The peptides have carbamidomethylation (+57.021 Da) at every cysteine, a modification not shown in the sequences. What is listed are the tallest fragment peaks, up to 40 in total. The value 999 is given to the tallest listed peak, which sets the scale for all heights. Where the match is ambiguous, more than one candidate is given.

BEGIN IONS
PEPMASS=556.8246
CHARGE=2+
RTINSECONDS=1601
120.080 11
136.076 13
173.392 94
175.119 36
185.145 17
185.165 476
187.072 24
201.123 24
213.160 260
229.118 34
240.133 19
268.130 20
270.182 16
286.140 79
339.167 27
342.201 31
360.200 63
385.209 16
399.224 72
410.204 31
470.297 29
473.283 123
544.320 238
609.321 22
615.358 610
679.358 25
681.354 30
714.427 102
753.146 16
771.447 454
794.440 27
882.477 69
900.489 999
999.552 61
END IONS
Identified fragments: 175.119 y1 +R, 360.200 y3 +NA, 473.283 y4 +L, 544.320 y5 +A, 615.358 y6 +A, 714.427 y7 +V, 771.447 y8 +G, 900.489 y9 +Q[+0.9840], 999.552 y10 +V, 213.160 b2 +LV, 342.201 b3 +Q[+0.9840], 399.224 b4 +G, 185.165 a2, 187.072 int Q[+0.9840]G, 201.123 int VQ[+0.9840]-CO, 229.118 int VQ[+0.9840], 286.140 int VQ[+0.9840]G, 385.209 int VQ[+0.9840]GV
Proposed sequence: LVQ[+0.9840]GVAALNAR
Match confidence: 99%
Alternative assignments: none
Calculated mass: 1111.6350 Da | Mass error: -0.3 ppm | Explained intensity: 89% | Backbone bonds with an ion: 9 of 10 | Protein's organism: Ferrimicrobium acidiphilum | Stretches of unproven order: N9-A10

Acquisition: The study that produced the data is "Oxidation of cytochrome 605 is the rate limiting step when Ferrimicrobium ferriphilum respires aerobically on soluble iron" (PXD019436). organism=Ferrimicrobium acidiphilum DSM 19497. Sample details: run type: fraction series; strain: DSM 19497; material: cells; fraction: basic reverse phase fraction 11. Proteolysis was carried out with trypsin. Instrument and fragmentation method: Orbitrap Fusion, HCD.